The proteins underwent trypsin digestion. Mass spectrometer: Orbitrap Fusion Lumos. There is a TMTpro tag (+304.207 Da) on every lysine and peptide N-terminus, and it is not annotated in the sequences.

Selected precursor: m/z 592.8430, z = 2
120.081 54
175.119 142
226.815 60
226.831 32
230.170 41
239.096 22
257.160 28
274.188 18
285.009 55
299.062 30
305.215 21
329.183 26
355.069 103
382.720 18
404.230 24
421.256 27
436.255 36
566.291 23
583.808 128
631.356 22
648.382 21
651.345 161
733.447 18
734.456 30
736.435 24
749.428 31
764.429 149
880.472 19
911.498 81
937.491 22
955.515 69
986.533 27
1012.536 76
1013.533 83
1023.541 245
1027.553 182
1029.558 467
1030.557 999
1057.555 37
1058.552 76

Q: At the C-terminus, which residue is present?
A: R = arginine.

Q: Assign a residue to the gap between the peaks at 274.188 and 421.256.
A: With a residue mass of 147.068, phenylalanine (F) matches the gap of 147.068.

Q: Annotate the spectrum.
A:
| m/z | ion |
|---|---|
| 175.119 | y1 |
| 274.188 | y2 |
| 421.256 | y3 |
| 648.382 | y5 |
| 749.428 | y6 |
| 436.255 | b1 |
| 651.345 | b3 |
| 764.429 | b4 |
| 911.498 | b5 |
| 257.160 | y2-NH3 |
| 404.230 | y3-NH3 |
| 631.356 | y5-NH3 |
| 736.435 | a4 |
| 329.183 | internal TNL |
| 120.081 | imm(F) |
| 305.215 | whole tag |

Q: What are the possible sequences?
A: MTNLFVR (confidence 0.99)